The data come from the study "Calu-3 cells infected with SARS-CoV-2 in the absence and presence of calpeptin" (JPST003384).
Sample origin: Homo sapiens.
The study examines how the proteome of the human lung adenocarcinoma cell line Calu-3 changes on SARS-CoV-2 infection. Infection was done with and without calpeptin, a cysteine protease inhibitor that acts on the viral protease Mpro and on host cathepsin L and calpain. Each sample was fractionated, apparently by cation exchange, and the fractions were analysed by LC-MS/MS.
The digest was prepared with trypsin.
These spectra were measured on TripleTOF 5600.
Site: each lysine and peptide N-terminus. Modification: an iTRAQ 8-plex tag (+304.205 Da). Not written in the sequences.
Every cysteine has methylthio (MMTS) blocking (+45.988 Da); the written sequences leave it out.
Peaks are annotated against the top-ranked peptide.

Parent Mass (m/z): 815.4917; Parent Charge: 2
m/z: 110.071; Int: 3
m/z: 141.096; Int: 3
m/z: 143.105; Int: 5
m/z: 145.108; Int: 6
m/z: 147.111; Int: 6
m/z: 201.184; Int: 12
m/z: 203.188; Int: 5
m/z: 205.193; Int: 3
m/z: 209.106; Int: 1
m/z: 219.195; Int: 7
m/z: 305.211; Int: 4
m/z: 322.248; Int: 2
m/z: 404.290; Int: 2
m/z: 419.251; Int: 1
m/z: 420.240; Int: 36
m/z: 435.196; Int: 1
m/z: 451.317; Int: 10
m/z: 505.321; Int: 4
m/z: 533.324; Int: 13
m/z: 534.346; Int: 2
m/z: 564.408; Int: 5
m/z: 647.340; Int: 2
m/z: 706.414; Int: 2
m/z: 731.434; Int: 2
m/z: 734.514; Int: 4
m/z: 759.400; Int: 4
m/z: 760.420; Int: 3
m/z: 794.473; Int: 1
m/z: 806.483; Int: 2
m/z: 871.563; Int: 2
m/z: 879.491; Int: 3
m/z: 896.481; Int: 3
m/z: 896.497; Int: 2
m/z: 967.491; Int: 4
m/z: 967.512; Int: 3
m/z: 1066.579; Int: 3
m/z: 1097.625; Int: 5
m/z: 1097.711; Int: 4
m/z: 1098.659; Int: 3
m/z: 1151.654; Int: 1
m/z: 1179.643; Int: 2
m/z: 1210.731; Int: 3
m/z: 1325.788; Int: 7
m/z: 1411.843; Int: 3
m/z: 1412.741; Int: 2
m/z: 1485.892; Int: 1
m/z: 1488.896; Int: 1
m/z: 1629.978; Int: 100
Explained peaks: 110.071 [immonium H], 305.211 [tag ion], 420.240 [b(1)], 435.196 [internal-PEHA], 451.317 [y(1)], 505.321 [a(2)], 533.324 [b(2)], 564.408 [y(2)], 734.514 [y(4)], 806.483 [prec-18^2], 871.563 [y(5)], 896.481 [b(5)], 967.512 [b(6)], 1066.579 [b(7)], 1210.731 [y(8)], 1629.978 [prec]
Sequence: DLPEHAVLK - very high, 99%
Formula: C60[13C]14H124N18[15N]2O20; Source protein: Heterogeneous nuclear ribonucleoprotein U (HNRNPU, Q00839); Location: 627-635; Protein's organism: Homo sapiens; Neutral mass: 1628.969 Da